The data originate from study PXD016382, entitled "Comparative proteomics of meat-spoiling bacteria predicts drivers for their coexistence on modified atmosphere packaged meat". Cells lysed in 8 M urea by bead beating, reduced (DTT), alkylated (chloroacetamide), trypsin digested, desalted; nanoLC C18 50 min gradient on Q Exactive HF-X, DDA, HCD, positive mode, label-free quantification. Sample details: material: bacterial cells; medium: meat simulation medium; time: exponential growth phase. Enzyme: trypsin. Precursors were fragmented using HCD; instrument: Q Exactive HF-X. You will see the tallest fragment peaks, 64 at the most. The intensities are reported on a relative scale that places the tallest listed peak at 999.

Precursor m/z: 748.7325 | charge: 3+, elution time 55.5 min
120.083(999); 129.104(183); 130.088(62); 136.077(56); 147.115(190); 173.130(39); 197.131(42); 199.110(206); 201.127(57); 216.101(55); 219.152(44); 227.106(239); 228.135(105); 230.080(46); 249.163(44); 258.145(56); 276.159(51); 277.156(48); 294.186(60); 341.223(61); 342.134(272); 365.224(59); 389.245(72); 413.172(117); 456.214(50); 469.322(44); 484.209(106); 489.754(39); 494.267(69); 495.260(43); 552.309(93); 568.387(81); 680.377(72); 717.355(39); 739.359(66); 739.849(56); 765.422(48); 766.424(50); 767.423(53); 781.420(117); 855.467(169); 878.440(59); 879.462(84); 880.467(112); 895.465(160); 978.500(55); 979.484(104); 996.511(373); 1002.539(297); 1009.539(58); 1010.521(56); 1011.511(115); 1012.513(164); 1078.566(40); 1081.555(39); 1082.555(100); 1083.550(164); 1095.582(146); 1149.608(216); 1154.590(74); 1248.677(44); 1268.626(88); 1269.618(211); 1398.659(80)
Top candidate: KVQLVGDDFFVTNTQYLEK, 0.99
Modified residues: none | Elemental formula: C103H158N24O32 | Monoisotopic mass: 2243.1474 Da | Explained intensity: 57% | Cleavages seen: 12 of 18 | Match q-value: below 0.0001 | Measured neutral mass: 2243.176 Da
Peak identities:
F immonium 120.083
y1-18 129.104
y1-17 130.088
Y immonium 136.077
y1 147.115
int(VT-28) 173.130
int(VT) 201.127
int(TN) 216.101
int(VQ) 228.135
int(YL-28) 249.163
y2-18 258.145
y2 276.159
int(YL) 277.156
int(VQL) 341.223
y3 389.245
b4 469.322
y8-18^2 489.754
y4 552.309
b5 568.387
y6 781.420
b8 855.467
y7-17 878.440
y7 895.465
y8-18 978.500
y8-17 979.484
y8 996.511
b9 1002.539
y9 1095.582
b10 1149.608
b11 1248.677